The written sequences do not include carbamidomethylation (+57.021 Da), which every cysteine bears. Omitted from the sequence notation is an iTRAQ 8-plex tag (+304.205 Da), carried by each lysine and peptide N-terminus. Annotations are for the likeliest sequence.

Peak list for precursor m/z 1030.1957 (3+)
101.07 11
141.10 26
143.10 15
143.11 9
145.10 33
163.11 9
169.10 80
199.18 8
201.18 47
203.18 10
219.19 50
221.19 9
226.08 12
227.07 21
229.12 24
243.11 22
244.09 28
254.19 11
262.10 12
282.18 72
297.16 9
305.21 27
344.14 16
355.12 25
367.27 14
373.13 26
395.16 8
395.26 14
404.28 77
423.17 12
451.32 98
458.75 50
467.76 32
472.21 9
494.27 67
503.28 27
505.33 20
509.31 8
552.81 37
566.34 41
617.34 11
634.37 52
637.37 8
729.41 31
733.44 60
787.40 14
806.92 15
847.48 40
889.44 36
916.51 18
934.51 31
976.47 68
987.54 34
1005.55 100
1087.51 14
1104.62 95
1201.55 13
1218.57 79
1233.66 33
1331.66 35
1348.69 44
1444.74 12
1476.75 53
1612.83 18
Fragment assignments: 451.32: y1 | 566.34: y2 | 729.41: y3 | 889.44: y4 | 976.47: y5 | 1218.57: y7 | 1331.66: y8 | 1444.74: y9 | 1612.83: y11 | 806.92: y11++ | 404.28: b1 | 505.33: b2 | 634.37: b3 | 733.44: b4 | 847.48: b5 | 934.51: b6 | 1005.55: b7 | 1104.62: b8 | 1233.66: b9 | 1348.69: b10 | 1476.75: b11 | 1087.51: y6-NH3 | 1201.55: y7-NH3 | 916.51: b6-H2O | 987.54: b7-H2O | 141.10: internal PA-CO | 169.10: internal PA | 229.12: internal EV | 243.11: internal NQ | 244.09: internal DQ | 282.18: internal PAL | 297.16: internal QPA | 344.14: internal VED | 355.12: internal EDQ-H2O | 373.13: internal EDQ | 395.26: internal PALI | 509.31: internal PALIN | 101.07: immonium Q | 305.21: cleaved tag
Proposed sequence: VTEVNSAVEDQPALINQSCYDK
Confidence: 99%
Theoretical neutral mass: 3087.5644 Da
Precursor error: +0.3 ppm
Share of listed intensity explained: 74%
Cleavages seen: 19 of 21
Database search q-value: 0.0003
Measured neutral mass: 3087.565 Da

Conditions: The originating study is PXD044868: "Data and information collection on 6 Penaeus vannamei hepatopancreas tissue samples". The biological source of the sample is Penaeus vannamei. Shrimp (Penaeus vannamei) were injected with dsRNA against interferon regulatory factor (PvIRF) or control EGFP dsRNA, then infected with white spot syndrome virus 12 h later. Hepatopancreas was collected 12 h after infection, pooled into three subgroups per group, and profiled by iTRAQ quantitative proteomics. Sample details: material: hepatopancreas; treatment: white spot syndrome virus infection; time: 12 h post infection. The protein sample was treated with trypsin for digestion. The data come from Q Exactive HF.